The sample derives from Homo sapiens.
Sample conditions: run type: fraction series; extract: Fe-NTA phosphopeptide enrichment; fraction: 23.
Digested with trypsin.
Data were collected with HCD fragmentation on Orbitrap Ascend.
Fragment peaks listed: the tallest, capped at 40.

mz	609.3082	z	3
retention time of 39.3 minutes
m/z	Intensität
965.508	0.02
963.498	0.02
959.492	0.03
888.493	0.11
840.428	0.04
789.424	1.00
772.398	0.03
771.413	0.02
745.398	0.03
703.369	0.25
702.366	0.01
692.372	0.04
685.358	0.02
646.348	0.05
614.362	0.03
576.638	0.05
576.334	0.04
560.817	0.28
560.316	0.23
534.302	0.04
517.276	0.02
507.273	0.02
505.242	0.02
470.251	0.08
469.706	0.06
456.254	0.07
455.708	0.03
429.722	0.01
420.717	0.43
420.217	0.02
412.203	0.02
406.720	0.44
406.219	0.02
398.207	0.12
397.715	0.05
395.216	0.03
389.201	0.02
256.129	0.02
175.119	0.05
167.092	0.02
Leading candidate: (tmtpro)-S(ph)ASNGHVPGTPVYR - 55%; else (tmtpro)-SAS(ph)NGHVPGTPVYR - 35%
The fragments leave the site open.
Species: Homo sapiens
Precursor neutral mass: 1824.903 Da
Peak labels under the best match: y1 175.119, y4 534.302, y6 692.372, y7 789.424, y7++ 395.216, y8 888.493, b6++ 469.706, y4-NH3 517.276, y7-H2O 771.413, y7-NH3 772.398, b4-H3PO4 646.348, b5-H3PO4 703.369, b6-H3PO4 840.428, b6-H3PO4++ 420.717, b7-H3PO4++ 470.251, prec-H3PO4+++ 576.638, int PGT 256.129